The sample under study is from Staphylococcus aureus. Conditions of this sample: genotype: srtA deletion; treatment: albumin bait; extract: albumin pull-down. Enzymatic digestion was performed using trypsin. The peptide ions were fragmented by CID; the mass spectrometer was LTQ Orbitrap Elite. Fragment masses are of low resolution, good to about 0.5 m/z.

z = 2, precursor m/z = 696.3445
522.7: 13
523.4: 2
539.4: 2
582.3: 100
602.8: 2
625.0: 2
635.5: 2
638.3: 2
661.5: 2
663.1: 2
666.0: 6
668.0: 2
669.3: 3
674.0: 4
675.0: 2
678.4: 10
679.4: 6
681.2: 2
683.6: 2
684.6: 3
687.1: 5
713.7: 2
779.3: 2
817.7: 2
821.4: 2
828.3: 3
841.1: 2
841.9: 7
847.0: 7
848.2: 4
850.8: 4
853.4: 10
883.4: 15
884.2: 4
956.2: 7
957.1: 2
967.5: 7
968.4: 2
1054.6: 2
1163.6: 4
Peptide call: DIPVNPMC[Propionamide]IYR, 0.70
Peak annotations: y_9++ (582.3), y_6 (853.4), y_7 (967.5), y_9 (1163.6), y_7 M+1 (968.4)